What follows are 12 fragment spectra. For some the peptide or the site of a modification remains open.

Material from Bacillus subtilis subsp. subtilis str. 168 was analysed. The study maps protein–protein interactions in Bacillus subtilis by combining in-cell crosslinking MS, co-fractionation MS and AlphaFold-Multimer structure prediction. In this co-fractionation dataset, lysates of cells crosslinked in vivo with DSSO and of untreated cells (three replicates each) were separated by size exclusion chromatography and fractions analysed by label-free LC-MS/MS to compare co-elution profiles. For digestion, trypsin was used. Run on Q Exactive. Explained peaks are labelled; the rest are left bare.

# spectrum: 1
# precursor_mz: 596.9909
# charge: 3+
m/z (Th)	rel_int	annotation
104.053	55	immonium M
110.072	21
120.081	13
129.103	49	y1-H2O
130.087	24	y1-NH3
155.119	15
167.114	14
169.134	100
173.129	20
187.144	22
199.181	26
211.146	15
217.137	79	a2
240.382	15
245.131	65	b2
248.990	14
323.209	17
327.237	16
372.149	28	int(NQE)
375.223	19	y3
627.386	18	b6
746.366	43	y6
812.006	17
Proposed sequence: LMLLGVMATINQELDK
Certainty: highly likely

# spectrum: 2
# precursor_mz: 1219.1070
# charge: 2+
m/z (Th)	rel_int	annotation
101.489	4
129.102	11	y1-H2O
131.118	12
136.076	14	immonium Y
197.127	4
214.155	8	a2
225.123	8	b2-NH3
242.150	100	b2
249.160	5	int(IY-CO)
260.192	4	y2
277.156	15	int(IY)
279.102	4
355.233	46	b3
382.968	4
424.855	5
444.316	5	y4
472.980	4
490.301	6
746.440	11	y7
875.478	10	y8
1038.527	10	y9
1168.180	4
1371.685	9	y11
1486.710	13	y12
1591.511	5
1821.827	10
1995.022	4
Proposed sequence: IQIYVGNYDFWYESSQLALK
Certainty: highly likely

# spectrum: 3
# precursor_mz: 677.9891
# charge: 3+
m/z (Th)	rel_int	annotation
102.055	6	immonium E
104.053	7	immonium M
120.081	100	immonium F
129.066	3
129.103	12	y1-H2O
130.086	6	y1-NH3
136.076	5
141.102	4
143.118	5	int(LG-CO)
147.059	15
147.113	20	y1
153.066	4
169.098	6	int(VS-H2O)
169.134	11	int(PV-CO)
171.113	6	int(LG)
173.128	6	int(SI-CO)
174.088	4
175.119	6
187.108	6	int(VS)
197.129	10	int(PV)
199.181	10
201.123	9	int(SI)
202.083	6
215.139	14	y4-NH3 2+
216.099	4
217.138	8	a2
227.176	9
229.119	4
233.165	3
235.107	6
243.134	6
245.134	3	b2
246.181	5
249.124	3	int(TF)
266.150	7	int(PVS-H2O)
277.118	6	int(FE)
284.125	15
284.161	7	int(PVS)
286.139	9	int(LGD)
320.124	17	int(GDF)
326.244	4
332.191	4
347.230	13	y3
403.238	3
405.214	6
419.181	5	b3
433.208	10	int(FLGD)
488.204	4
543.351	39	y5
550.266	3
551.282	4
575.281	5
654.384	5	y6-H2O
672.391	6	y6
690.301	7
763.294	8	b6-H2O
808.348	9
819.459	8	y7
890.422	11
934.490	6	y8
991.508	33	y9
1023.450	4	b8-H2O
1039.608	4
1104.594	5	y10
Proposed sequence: MLC[+71.0371]C[+71.0371]STFLGDFEPVSIK
Certainty: highly likely

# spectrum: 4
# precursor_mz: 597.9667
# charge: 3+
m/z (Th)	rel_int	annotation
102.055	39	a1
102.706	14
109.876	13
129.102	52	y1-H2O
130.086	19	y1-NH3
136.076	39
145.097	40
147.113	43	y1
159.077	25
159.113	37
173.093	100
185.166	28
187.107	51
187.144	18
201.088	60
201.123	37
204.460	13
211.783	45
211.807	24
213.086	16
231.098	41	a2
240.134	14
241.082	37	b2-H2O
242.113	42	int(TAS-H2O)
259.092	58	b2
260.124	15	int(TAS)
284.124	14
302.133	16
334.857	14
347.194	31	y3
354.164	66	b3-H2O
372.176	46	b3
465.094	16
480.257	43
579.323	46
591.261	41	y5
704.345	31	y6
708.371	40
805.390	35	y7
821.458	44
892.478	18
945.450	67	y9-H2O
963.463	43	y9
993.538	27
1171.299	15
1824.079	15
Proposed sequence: EELVTASVGTTLDEAEK
Certainty: almost certain

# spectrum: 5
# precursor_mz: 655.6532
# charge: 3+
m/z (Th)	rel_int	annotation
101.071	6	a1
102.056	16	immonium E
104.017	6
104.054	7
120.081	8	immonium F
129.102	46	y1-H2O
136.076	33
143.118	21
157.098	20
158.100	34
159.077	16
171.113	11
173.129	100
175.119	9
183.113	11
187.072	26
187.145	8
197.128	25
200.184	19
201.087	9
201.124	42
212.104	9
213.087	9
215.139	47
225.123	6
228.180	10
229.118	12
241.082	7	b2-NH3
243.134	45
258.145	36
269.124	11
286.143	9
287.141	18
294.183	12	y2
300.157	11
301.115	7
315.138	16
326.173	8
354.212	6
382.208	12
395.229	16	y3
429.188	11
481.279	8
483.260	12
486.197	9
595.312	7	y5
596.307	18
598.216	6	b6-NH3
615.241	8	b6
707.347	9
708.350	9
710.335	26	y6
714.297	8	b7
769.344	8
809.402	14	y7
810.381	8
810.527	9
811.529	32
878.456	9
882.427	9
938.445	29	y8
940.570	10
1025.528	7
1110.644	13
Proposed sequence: QEGNEGVLTVEVDAETFK
Certainty: highly likely

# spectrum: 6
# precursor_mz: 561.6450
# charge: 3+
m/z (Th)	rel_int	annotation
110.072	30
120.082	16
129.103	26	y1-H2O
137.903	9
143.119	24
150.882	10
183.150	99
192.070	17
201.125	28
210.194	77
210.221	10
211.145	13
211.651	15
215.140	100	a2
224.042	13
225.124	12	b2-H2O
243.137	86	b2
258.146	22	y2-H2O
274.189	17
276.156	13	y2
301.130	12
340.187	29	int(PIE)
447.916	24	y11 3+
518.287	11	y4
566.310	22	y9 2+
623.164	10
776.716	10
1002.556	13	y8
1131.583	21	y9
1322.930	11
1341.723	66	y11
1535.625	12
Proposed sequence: ELVPIEVQEKLEEK
Certainty: highly likely

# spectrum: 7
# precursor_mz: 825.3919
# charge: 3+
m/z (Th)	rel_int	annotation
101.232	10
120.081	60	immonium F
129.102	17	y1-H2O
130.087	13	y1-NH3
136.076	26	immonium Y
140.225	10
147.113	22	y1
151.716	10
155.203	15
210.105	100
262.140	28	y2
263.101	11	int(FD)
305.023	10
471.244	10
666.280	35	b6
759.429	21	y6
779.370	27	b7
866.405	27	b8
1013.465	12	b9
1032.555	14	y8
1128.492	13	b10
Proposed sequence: RSDGSYISFDENAC[+71.0371]VIIRDDK
Certainty: highly likely

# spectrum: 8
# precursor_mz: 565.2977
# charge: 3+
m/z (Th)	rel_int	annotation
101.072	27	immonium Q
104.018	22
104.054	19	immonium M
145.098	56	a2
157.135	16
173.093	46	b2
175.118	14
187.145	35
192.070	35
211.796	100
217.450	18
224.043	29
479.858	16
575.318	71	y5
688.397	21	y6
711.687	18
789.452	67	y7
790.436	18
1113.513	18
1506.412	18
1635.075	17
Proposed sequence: TASTNTMVVTIAQQTK
Certainty: highly likely

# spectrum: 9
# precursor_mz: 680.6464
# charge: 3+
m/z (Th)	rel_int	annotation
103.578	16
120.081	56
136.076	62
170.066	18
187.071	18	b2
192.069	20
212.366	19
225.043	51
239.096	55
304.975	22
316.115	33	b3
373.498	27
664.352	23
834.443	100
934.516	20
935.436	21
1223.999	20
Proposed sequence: GEESNGM[Oxidation]ICSLQELGIESK
Certainty: about even

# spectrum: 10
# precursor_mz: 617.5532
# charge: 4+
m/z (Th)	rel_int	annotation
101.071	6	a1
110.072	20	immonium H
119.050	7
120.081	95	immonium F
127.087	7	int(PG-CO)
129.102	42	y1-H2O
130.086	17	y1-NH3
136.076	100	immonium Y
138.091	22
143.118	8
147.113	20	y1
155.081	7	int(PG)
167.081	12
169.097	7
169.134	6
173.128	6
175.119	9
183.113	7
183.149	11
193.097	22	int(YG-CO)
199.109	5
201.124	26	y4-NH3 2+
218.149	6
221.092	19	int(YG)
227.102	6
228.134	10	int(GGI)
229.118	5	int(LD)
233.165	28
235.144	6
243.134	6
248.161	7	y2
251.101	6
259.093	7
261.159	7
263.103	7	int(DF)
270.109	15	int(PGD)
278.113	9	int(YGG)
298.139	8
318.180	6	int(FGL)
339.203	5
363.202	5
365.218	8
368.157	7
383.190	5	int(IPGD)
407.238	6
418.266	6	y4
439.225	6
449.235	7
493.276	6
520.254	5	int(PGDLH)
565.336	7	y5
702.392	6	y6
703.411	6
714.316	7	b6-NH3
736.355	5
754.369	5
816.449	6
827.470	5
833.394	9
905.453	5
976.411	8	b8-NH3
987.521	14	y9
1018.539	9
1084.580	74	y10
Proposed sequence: QMDKLDFDYGGIPGDLHFGLTK
Certainty: highly likely

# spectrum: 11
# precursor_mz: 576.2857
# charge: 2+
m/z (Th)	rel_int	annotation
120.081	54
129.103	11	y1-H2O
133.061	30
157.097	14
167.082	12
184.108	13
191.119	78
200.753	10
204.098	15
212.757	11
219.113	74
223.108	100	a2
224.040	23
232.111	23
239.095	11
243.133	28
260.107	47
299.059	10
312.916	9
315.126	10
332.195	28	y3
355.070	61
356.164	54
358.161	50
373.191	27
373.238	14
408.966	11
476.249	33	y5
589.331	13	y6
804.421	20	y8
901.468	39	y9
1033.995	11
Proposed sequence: SYPSQLSGGQK
Certainty: almost certain

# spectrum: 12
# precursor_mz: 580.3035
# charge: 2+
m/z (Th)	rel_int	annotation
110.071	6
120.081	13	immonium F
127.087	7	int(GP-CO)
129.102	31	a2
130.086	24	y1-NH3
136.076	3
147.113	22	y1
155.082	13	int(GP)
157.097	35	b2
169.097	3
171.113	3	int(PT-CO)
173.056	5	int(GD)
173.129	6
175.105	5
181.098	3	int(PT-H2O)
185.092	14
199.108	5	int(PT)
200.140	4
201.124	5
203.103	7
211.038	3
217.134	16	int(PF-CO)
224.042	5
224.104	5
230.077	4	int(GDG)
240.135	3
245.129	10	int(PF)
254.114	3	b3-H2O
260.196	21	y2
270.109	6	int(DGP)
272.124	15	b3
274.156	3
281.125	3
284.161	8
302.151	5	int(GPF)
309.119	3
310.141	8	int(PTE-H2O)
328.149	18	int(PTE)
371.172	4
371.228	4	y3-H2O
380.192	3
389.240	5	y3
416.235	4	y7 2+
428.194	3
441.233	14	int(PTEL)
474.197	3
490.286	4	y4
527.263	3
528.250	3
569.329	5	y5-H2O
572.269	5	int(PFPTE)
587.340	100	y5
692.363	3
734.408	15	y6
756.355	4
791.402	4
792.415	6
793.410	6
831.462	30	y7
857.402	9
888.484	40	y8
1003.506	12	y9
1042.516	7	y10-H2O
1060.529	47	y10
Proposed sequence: VGDGPFPTELK
Certainty: almost certain